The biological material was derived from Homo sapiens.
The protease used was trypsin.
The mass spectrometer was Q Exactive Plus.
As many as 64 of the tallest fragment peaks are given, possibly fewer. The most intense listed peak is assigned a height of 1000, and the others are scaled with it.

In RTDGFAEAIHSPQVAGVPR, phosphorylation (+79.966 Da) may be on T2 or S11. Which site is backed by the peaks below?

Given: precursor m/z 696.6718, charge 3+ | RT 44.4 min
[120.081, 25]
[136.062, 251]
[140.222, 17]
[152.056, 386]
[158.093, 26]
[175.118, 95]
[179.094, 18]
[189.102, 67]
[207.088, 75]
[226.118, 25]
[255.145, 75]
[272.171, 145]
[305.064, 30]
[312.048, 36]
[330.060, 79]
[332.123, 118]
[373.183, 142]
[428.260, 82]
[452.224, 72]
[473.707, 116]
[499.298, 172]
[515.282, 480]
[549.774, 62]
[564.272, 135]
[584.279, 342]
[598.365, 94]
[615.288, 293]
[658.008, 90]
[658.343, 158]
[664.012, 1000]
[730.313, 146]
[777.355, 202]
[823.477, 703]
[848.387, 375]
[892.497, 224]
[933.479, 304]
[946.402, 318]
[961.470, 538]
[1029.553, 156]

The residue carrying it is S11: RTDGFAEAIHS[Phospho]PQVAGVPR. The modification must be on S11, not on T2, to fit b7 at 777.355, b8 at 848.387 and b9 at 961.470.

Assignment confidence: 0.99
Fragment matches:
Imm-F 120.081
y1-NH3 158.093
y1 175.118
int PQ 226.118
y2-NH3 255.145
y2 272.171
int HS[Phospho] 305.064
b3 373.183
y4 428.260
y5 499.298
y10-H3PO4²⁺ 515.282
y10²⁺ 564.272
b11-H3PO4²⁺ 584.279
y6 598.365
prec-H3PO4³⁺ 664.012
b7 777.355
y8 823.477
b8 848.387
y9-H3PO4 892.497
a9 933.479
b9 961.470
y10-H3PO4 1029.553